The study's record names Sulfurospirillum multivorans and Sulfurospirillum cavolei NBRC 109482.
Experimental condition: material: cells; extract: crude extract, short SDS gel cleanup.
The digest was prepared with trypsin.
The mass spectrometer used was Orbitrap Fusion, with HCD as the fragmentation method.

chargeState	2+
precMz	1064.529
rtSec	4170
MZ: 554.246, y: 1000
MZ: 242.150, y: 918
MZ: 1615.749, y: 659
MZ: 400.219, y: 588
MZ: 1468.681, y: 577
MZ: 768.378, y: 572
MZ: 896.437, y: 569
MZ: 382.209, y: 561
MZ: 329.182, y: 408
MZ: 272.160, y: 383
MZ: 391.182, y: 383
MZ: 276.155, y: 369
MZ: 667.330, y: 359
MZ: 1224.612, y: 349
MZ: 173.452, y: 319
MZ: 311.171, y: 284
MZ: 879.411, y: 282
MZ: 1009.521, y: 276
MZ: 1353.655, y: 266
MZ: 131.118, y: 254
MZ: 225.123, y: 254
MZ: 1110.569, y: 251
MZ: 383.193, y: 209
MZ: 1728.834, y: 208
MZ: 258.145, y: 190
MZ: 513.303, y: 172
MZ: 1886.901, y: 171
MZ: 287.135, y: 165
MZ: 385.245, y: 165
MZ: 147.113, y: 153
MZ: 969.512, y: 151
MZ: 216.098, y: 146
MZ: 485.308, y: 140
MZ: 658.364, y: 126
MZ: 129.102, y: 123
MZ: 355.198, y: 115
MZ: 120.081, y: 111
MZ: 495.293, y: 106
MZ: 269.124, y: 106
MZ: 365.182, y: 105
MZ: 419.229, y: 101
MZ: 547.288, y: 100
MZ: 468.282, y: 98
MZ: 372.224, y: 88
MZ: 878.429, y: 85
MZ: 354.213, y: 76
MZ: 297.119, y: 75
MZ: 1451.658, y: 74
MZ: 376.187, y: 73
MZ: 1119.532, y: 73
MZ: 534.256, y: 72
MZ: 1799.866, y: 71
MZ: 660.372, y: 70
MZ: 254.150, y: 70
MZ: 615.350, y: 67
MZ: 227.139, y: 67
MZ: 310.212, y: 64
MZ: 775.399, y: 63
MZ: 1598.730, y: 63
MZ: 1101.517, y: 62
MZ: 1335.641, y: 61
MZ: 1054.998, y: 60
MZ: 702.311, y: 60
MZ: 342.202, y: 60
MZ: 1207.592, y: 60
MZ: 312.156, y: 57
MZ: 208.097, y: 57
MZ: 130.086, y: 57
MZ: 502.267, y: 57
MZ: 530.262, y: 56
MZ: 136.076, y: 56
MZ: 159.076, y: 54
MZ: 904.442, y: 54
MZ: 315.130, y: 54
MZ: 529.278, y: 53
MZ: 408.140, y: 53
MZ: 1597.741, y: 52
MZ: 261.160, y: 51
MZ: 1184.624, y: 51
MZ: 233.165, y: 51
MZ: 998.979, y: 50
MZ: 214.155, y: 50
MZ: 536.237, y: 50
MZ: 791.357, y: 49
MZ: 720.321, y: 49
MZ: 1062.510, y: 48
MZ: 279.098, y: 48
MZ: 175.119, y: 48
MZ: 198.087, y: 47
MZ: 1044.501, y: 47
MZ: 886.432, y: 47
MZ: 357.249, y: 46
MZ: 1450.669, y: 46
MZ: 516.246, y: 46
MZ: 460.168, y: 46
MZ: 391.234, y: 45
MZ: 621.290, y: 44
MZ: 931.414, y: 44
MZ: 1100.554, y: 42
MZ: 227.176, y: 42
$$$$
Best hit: IQSALFDENTIQTIYDEK, 99%
PTMs: none
Theoretical neutral mass: 2127.0372 Da
Matched intensity: 82%
Protein match: FixG-like membrane-integral 4Fe4S cluster protein (SMUL_0139, A0AA86AIP3)
Residues: 205-222
Taxon: Sulfurospirillum multivorans
Fragment matches:
m/z 554.246: y4
m/z 242.150: b2
m/z 1615.749: y13
m/z 400.219: b4
m/z 1468.681: y12
m/z 768.378: y6
m/z 896.437: y7
m/z 382.209: b4-H2O
m/z 329.182: b3
m/z 272.160: int SAL
m/z 391.182: y3
m/z 276.155: y2
m/z 667.330: y5
m/z 1224.612: y10
m/z 311.171: b3-H2O
m/z 879.411: y7-NH3
m/z 1009.521: y8
m/z 1353.655: y11
m/z 225.123: b2-NH3
m/z 1110.569: y9
m/z 383.193: b4-NH3
m/z 1728.834: y14
m/z 258.145: y2-H2O
m/z 513.303: b5
m/z 1886.901: y16
m/z 287.135: int QSA
m/z 147.113: y1
m/z 216.098: int QS
m/z 485.308: a5
m/z 129.102: y1-H2O
m/z 120.081: immonium F
m/z 495.293: b5-H2O
m/z 269.124: int QSA-H2O
m/z 419.229: int SALF
m/z 372.224: a4
m/z 878.429: y7-H2O
m/z 1451.658: y12-NH3
m/z 376.187: int LFD
m/z 1119.532: b10
m/z 1799.866: y15
m/z 660.372: b6
m/z 254.150: int SAL-H2O
m/z 775.399: b7
m/z 1598.730: y13-NH3
m/z 1101.517: b10-H2O
m/z 1335.641: y11-H2O
m/z 1207.592: y10-NH3
m/z 312.156: b3-NH3
m/z 130.086: y1-NH3
m/z 136.076: immonium Y
m/z 159.076: int SA
m/z 904.442: b8
m/z 408.140: int YDE
m/z 1597.741: y13-H2O
m/z 261.160: int LF
m/z 233.165: int LF-CO
m/z 998.979: y17-H2O^2
m/z 214.155: a2
m/z 536.237: y4-H2O
m/z 279.098: int YD
m/z 198.087: int QS-H2O
m/z 886.432: b8-H2O
m/z 1450.669: y12-H2O
m/z 460.168: int DENT